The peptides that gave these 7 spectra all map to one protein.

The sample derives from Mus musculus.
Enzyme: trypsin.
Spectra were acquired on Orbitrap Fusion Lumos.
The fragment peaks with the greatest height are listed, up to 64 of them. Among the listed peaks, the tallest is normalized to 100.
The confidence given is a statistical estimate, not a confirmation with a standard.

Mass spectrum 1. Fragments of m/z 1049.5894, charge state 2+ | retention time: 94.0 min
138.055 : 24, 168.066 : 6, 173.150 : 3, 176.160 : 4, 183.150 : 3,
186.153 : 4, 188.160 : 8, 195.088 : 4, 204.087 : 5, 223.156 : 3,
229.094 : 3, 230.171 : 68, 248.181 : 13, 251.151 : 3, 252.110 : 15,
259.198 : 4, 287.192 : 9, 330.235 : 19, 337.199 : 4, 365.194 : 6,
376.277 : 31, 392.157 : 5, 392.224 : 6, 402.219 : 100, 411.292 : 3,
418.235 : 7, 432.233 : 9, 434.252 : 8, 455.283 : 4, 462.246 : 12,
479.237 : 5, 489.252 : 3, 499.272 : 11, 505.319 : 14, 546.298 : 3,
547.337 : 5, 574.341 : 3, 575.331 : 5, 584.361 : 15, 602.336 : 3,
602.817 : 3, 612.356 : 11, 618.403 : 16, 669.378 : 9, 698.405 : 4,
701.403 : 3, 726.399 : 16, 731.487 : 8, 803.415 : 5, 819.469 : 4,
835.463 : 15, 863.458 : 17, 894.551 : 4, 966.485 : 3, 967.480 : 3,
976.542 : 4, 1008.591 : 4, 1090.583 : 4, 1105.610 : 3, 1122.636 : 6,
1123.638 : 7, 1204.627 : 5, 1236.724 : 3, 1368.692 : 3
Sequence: [TMT6plex]-GDPIGGHINNYLLEK[TMT6plex]
Assignment confidence: 99%
Peak labels: 195.088: internal-GH, 223.156: internal-HI-CO, 229.094: internal-NN, 230.171: whole tag, 251.151: internal-HI, 252.110: internal-GGH, 259.198: a_1, 287.192: b_1, 365.194: internal-HIN, 376.277: y_1, 392.157: internal-NNY, 402.219: b_2, 432.233: b_7++, 462.246: internal-PIGGH, 479.237: internal-HINN, 499.272: b_3, 505.319: y_2, 575.331: internal-PIGGHI, 584.361: a_4, 602.817: b_10++, 612.356: b_4, 618.403: y_3, 669.378: b_5, 698.405: a_6, 726.399: b_6, 731.487: y_4, 835.463: a_7, 863.458: b_7, 894.551: y_5, 976.542: b_8, 1008.591: y_6, 1090.583: b_9, 1105.610: y_7-NH3, 1122.636: y_7, 1123.638: y_7 isotope, 1204.627: b_10

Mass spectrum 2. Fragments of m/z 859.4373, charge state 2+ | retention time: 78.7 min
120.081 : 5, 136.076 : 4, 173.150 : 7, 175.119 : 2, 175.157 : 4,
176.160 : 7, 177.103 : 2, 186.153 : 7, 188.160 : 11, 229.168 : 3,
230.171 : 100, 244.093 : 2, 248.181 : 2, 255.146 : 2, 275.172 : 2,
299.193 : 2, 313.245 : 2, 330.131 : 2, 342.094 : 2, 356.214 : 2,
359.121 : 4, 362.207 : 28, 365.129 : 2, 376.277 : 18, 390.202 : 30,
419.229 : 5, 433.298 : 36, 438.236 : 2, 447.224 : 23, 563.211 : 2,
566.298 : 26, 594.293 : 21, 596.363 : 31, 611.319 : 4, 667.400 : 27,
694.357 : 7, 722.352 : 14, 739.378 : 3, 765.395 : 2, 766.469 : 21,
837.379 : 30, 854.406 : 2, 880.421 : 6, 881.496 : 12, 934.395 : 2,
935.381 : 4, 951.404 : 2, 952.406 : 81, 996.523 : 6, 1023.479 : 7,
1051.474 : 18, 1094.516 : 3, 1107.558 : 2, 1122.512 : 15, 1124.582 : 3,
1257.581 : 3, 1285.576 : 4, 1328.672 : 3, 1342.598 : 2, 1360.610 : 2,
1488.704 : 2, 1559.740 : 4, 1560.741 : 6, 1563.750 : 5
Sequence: [TMT6plex]-C[Carbamidomethyl]GFQDDVAYGK[TMT6plex]
Assignment confidence: 99%
Peak labels: 120.081: immonium F, 136.076: immonium Y, 230.171: whole tag, 244.093: internal-QD, 330.131: internal-DDV, 359.121: internal-QDD, 362.207: a_1, 376.277: y_1, 390.202: b_1, 419.229: a_2, 433.298: y_2, 447.224: b_2, 566.298: a_3, 594.293: b_3, 596.363: y_3, 667.400: y_4, 694.357: a_4, 722.352: b_4, 766.469: y_5, 837.379: b_5, 881.496: y_6, 934.395: b_6-H2O, 935.381: b_6-NH3, 952.406: b_6, 996.523: y_7, 1023.479: a_7, 1051.474: b_7, 1094.516: a_8, 1107.558: y_8-NH3, 1122.512: b_8, 1124.582: y_8, 1257.581: a_9, 1285.576: b_9, 1328.672: y_10, 1342.598: b_10

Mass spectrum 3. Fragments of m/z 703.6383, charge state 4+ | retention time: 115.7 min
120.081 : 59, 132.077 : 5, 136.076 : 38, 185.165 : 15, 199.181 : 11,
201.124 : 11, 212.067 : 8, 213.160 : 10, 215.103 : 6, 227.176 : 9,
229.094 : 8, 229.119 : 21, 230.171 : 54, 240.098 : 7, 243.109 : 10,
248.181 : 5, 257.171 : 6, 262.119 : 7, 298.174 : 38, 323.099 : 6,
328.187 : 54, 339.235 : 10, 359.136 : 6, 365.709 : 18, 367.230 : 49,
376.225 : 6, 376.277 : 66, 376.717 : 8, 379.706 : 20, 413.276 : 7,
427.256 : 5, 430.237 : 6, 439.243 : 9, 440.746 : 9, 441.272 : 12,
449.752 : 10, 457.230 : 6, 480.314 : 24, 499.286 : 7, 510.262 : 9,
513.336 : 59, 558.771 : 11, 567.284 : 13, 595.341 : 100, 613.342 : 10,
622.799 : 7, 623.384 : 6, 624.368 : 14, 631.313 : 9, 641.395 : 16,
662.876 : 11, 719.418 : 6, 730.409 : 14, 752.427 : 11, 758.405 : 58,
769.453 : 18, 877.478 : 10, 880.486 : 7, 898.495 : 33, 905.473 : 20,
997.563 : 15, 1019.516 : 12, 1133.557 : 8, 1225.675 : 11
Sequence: [TMT6plex]-HIDYFNNQIIVDLVEQQHK[TMT6plex]
Assignment confidence: 99%
Peak labels: 120.081: immonium F, 136.076: immonium Y, 185.165: internal-IV-CO, 199.181: internal-II-CO, 201.124: internal-ID-CO, 213.160: internal-IV, 215.103: internal-VD, 227.176: internal-II, 229.094: internal-NN, 229.119: internal-ID, 230.171: whole tag, 243.109: internal-NQ, 257.171: y_2++, 262.119: internal-FN, 298.174: b_3++, 328.187: internal-IVD, 339.235: a_1, 367.230: b_1, 376.277: y_1, 376.717: y_4-NH3++, 379.706: b_4++, 427.256: internal-VDLV, 440.746: y_5-H2O++, 441.272: internal-IIVD, 449.752: y_5++, 457.230: internal-DLVE, 480.314: b_2, 499.286: y_6++, 510.262: b_6++, 513.336: y_2, 558.771: b_7-NH3++, 567.284: b_7++, 595.341: b_3, 613.342: y_8++, 622.799: b_8-NH3++, 623.384: y_3-H2O, 624.368: y_3-NH3, 631.313: b_8++, 641.395: y_3, 662.876: y_9++, 719.418: y_10++, 730.409: a_4, 752.427: y_4-NH3, 758.405: b_4, 769.453: y_4, 877.478: a_5, 880.486: y_5-H2O, 898.495: y_5, 905.473: b_5, 997.563: y_6, 1019.516: b_6, 1133.557: b_7, 1225.675: y_8

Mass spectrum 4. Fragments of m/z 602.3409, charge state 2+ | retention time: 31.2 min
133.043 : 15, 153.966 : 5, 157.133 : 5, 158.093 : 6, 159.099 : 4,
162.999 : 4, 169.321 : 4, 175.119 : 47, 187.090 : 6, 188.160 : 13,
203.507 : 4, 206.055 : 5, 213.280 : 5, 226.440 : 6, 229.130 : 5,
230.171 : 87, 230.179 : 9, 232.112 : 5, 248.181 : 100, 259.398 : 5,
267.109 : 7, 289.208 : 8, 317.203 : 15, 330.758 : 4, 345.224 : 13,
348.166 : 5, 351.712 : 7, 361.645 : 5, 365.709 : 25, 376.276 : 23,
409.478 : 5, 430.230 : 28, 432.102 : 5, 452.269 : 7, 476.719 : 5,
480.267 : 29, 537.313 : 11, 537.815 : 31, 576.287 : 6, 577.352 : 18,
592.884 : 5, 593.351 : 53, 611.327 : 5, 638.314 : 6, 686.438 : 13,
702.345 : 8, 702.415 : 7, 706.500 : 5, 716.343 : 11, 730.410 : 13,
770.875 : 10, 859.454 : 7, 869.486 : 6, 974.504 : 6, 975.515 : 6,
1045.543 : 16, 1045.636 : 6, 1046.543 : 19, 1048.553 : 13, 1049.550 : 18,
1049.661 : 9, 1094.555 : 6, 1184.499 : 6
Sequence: [TMT6plex]-SYIHEVAR
Assignment confidence: 99%
Peak labels: 158.093: y_1-NH3, 175.119: y_1, 229.130: y_2-NH3, 230.171: whole tag, 289.208: a_1, 317.203: b_1, 345.224: y_3, 365.709: b_4++, 430.230: b_5++, 452.269: a_2, 480.267: b_2, 593.351: b_3, 611.327: y_5, 702.415: a_4, 730.410: b_4, 859.454: b_5

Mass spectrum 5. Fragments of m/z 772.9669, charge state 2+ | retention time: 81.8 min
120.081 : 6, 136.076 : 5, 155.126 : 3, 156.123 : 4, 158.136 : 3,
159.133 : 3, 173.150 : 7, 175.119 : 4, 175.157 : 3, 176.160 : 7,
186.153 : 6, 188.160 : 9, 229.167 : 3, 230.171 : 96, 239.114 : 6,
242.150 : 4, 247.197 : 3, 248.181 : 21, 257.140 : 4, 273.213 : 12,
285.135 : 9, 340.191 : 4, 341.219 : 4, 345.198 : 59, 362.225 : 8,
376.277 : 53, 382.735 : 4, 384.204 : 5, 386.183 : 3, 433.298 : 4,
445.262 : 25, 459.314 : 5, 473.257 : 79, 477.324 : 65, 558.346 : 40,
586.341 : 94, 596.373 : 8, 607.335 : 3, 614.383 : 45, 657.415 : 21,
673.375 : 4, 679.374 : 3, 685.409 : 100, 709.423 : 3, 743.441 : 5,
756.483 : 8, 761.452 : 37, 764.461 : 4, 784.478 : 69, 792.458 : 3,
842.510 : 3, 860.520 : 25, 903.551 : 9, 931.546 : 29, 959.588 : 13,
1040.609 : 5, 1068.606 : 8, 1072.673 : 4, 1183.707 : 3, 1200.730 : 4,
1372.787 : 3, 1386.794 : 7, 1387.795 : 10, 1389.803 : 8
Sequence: [TMT6plex]-DQLVVFHTK[TMT6plex]
Assignment confidence: 99%
Peak labels: 120.081: immonium F, 230.171: whole tag, 239.114: internal-HT, 242.150: internal-QL, 257.140: internal-FH-CO, 285.135: internal-FH, 341.219: internal-QLV, 345.198: b_1, 376.277: y_1, 384.204: internal-VFH, 386.183: internal-FHT, 445.262: a_2, 459.314: y_2-H2O, 473.257: b_2, 477.324: y_2, 558.346: a_3, 586.341: b_3, 596.373: y_3-H2O, 614.383: y_3, 657.415: a_4, 685.409: b_4, 743.441: y_4-H2O, 756.483: a_5, 761.452: y_4, 784.478: b_5, 842.510: y_5-H2O, 860.520: y_5, 903.551: a_6, 931.546: b_6, 959.588: y_6, 1040.609: a_7, 1068.606: b_7, 1072.673: y_7, 1183.707: y_8-NH3, 1200.730: y_8

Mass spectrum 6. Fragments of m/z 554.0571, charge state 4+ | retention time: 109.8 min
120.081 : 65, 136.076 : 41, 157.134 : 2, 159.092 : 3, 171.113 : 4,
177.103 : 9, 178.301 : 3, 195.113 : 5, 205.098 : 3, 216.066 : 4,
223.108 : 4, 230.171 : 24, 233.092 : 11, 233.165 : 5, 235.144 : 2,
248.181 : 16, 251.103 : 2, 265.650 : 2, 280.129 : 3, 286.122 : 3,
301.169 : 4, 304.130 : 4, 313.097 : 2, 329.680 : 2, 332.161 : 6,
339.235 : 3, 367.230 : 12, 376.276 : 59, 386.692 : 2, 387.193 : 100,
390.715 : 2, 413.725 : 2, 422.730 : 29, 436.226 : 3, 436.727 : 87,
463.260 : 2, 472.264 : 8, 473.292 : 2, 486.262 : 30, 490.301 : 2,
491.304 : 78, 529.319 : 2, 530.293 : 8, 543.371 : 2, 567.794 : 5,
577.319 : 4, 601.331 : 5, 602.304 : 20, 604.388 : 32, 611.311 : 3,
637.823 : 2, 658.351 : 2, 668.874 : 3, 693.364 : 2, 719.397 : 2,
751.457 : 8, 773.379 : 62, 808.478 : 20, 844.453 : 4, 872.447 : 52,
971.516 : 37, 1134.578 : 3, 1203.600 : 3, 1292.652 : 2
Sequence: [TMT6plex]-HYAGDVVYSAIGFIDK[TMT6plex]
Assignment confidence: 99%
Peak labels: 120.081: immonium F, 136.076: immonium Y, 171.113: internal-IG, 177.103: internal-GF-CO, 205.098: internal-GF, 223.108: internal-YS-CO, 230.171: whole tag, 233.092: internal-YS-H2O, 251.103: internal-YS, 265.650: b_2++, 301.169: b_3++, 329.680: b_4++, 339.235: a_1, 367.230: b_1, 376.276: y_1, 387.193: b_5++, 436.727: b_6++, 473.292: y_2-H2O, 486.262: b_7++, 491.304: y_2, 530.293: b_2, 567.794: b_8++, 601.331: b_3, 602.304: b_9-H2O++, 604.388: y_3, 611.311: b_9++, 637.823: b_10-H2O++, 658.351: b_4, 751.457: y_4, 773.379: b_5, 808.478: y_5, 844.453: a_6, 872.447: b_6, 971.516: b_7, 1134.578: b_8, 1203.600: b_9-H2O, 1292.652: b_10

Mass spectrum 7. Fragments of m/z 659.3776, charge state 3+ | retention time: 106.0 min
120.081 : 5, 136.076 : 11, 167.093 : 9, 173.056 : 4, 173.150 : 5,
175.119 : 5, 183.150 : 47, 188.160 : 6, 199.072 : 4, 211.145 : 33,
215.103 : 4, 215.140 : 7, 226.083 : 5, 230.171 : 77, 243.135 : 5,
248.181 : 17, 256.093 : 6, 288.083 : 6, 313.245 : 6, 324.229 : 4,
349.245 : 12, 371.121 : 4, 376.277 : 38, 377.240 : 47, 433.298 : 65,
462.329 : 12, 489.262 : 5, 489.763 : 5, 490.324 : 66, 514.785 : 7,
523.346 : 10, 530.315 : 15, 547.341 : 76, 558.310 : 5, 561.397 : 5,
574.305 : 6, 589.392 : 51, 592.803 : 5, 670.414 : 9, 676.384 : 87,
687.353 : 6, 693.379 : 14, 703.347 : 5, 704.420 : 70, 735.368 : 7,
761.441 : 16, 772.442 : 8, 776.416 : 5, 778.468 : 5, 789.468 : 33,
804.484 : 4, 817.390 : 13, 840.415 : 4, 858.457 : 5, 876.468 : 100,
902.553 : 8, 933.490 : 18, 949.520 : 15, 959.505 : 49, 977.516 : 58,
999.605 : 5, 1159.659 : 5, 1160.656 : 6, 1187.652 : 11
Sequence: [TMT6plex]-FIVDGDTPLIENGK[TMT6plex]
Assignment confidence: 99%
Peak labels: 120.081: immonium F, 173.056: internal-DG, 183.150: internal-PL-CO, 211.145: internal-PL, 215.103: internal-VD, 215.140: internal-IE-CO, 230.171: whole tag, 243.135: internal-IE, 288.083: internal-DGD, 324.229: internal-PLI, 349.245: a_1, 376.277: y_1, 377.240: b_1, 433.298: y_2, 462.329: a_2, 490.324: b_2, 530.315: y_3-NH3, 547.341: y_3, 561.397: a_3, 589.392: b_3, 676.384: y_4, 704.420: b_4, 761.441: b_5, 772.442: y_5-NH3, 789.468: y_5, 858.457: b_6-H2O, 876.468: b_6, 902.553: y_6, 949.520: a_7, 959.505: b_7-H2O, 977.516: b_7, 999.605: y_7, 1159.659: a_9, 1160.656: a_9 isotope, 1187.652: b_9

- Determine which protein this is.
  Unconventional myosin-Id (Myo1d, Q5SYD0).

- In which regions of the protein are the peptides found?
  GDPIGGHINNYLLEK (174-188), FIVDGDTPLIENGK (282-295), HIDYFNNQIIVDLVEQQHK (432-450), HYAGDVVYSAIGFIDK (507-522), CGFQDDVAYGK (666-676), SYIHEVAR (738-745), DQLVVFHTK (914-922).

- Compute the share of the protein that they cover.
  92 out of 1006 residues (9%).